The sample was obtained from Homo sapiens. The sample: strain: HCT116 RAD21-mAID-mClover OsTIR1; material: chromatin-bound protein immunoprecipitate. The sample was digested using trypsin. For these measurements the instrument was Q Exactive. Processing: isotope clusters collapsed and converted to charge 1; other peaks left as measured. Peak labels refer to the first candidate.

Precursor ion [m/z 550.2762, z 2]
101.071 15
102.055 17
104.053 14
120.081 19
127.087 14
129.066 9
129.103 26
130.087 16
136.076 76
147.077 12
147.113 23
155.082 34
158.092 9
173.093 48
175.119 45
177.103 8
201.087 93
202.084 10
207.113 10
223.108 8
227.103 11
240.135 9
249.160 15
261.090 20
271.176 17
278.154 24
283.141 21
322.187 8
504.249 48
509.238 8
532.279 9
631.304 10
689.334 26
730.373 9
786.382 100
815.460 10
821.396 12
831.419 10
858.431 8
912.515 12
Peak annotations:
| m/z | ion |
|---|---|
| 101.071 | imm. Q |
| 102.055 | imm. E |
| 104.053 | imm. M |
| 127.087 | internal PG-CO |
| 129.103 | y1-H2O |
| 130.087 | y1-NH3 |
| 147.113 | y1 |
| 155.082 | internal PG |
| 173.093 | a2 |
| 201.087 | b2 |
| 227.103 | internal PE |
| 261.090 | internal EM |
| 278.154 | y2 |
| 283.141 | internal PGQ |
| 504.249 | y4 |
| 509.238 | internal PGQPE |
| 689.334 | y6 |
| 786.382 | y7 |
Putative peptide: AELPGQPEMK (confident, 99%)
Modifications: none
Chemical formula: C47H78N12O16S
Source protein: Ras-responsive element-binding protein 1 (RREB1, Q92766)
Protein's organism: Homo sapiens
Measured neutral mass: 1098.538 Da